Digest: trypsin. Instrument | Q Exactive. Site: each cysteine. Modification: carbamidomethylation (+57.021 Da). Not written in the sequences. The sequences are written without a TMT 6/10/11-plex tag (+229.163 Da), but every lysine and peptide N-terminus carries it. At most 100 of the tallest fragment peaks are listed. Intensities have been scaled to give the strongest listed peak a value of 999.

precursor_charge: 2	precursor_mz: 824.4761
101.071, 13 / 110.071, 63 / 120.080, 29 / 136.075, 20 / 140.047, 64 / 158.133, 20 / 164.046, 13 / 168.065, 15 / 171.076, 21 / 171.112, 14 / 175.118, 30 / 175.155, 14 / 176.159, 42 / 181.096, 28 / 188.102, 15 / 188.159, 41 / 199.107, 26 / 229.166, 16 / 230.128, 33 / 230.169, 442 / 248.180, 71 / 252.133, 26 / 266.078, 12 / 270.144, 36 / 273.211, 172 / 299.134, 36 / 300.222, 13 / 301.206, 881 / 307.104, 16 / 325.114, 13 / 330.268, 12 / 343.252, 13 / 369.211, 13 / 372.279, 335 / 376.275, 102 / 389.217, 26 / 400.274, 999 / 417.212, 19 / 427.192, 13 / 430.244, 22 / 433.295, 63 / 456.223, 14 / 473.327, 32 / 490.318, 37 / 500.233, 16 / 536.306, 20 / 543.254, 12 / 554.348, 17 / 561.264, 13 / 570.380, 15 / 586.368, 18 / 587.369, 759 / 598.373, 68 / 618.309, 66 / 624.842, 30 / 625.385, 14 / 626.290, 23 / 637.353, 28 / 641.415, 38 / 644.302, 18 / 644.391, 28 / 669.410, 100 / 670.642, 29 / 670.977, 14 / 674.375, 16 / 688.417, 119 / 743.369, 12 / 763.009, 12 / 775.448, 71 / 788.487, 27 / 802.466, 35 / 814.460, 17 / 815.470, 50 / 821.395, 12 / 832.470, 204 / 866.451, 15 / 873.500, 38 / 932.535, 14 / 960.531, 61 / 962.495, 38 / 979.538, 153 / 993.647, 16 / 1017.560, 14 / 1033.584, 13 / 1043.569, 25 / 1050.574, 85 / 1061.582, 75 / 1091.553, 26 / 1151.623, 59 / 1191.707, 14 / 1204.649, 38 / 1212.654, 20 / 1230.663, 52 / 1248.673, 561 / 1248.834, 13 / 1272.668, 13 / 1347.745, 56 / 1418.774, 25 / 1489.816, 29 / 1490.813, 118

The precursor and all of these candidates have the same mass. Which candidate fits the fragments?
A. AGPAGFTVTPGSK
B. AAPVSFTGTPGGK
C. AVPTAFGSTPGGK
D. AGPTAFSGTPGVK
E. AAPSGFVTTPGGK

C
In terms of matched b and y ions, the counts are 5 for A, 12 for B, 22 for C, 5 for D and 11 for E.

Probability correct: 99%
Assignments:
120.080  F immonium
171.112  int PT-CO
181.096  int PT-H2O
199.107  int PT
230.169  intact tag
252.133  int PTA-H2O
270.144  int PTA
273.211  a1
301.206  b1
369.211  int VPTA
372.279  a2
376.275  y1
400.274  b2
417.212  int PTAF
433.295  y2
490.318  y3
561.264  int PTAFGS
570.380  a4
587.369  y4
598.373  b4
624.842  y11(2+)
641.415  a5
669.410  b5
674.375  y12(2+)
688.417  y5
775.448  y6
814.460  y7-H2O
815.470  parent-H2O(2+)
832.470  y7
873.500  b7
932.535  a8
960.531  b8
979.538  y8
1033.584  a9
1043.569  b9-H2O
1050.574  y9
1061.582  b9
1151.623  y10
1230.663  y11-H2O
1248.673  y11
1272.668  b12
1347.745  y12